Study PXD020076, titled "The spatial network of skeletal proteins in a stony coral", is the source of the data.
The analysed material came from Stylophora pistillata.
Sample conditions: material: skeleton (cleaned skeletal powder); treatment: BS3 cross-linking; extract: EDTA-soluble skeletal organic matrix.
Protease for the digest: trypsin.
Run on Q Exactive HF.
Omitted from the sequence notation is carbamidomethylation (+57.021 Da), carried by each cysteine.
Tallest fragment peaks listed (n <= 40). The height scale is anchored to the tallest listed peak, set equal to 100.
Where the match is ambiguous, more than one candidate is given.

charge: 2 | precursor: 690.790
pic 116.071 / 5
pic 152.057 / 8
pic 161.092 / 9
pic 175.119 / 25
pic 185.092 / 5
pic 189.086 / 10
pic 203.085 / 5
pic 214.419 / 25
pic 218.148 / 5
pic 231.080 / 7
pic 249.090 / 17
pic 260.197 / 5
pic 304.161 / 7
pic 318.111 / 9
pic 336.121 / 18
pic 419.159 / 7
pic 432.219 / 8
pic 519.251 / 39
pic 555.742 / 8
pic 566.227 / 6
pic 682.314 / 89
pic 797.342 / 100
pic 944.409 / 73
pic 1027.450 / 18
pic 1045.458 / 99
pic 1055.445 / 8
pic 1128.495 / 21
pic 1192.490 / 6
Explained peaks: 161.092 -> a2; 175.119 -> y1; 189.086 -> b2; 231.080 -> internal-M(+15.99)T-H2O; 249.090 -> internal-M(+15.99)T; 304.161 -> y2; 318.111 -> b3-H2O; 336.121 -> b3; 419.159 -> b4-H2O; 432.219 -> y3; 519.251 -> y4; 566.227 -> b5-H2O; 682.314 -> y5; 797.342 -> y6; 944.409 -> y7; 1027.450 -> y8-H2O; 1045.458 -> y8; 1128.495 -> y9-CH4SO; 1192.490 -> y9
Peptide candidates:
#1 TSM(+15.99)TFDYSQER (confidence 0.99)
Molecular formula: C57H85N15O23S
Monoisotopic mass: 1379.5663 Da
Intensity explained: 89%
Bond coverage: 9 of 10
Order not shown by the fragments: T1-S2